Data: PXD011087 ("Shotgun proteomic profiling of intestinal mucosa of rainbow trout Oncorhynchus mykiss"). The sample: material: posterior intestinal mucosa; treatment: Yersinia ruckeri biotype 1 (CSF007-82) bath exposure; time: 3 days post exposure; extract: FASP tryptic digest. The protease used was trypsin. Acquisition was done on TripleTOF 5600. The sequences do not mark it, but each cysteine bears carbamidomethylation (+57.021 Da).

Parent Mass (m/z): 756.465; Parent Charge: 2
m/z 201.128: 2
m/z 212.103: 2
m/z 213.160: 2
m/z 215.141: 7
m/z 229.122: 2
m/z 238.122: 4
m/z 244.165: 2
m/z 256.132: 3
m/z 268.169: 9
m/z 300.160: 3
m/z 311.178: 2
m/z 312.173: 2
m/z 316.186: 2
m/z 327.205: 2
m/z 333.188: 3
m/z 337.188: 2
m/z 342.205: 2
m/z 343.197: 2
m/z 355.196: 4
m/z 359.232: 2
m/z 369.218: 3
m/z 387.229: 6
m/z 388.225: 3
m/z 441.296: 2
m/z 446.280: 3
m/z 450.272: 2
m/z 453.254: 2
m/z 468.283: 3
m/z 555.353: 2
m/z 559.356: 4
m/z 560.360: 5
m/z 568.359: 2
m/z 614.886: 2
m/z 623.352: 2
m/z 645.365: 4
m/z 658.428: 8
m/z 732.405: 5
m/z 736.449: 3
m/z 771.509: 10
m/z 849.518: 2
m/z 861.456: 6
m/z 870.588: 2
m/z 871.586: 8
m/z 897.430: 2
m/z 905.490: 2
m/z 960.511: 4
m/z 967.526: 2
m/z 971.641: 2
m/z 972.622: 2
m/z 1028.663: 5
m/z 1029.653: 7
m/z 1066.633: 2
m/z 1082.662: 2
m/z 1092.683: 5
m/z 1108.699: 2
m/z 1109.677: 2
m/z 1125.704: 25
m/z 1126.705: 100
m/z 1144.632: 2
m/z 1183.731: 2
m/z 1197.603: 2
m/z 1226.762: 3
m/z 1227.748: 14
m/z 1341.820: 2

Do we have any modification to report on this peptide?
No, none to report.

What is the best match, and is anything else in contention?
ATITPGTVLVLLTGR
Assignment confidence: 99%

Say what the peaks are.
1125.704 -> y11 | 771.509 -> y7 | 268.169 -> b3-H2O | 658.428 -> y6 | 387.229 -> b4 | 1028.663 -> y10 | 559.356 -> y5 | 238.122 -> internal TPG-H2O | 256.132 -> internal TPG | 468.283 -> internal PGTVL | 446.280 -> y4 | 1226.762 -> y12 | 333.188 -> y3 | 369.218 -> b4-H2O | 870.588 -> y8 | 1108.699 -> y11-NH3 | 971.641 -> y9 | 1066.633 -> b11 | 359.232 -> a4

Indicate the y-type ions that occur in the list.
y3, y4, y5, y6, y7, y8, y9, y10, y11 and y12.

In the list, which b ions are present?
b4 and b11.

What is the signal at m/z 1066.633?
The peak at m/z 1066.633 is assigned to b11, which represents the first 11 residues (ATITPGTVLVL), charge 1+.

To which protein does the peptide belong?
Large ribosomal subunit protein eL6 (LOC110525811, A0A8C7UQ43), residues 113 to 127 (not unique: other genes encoding it, 1).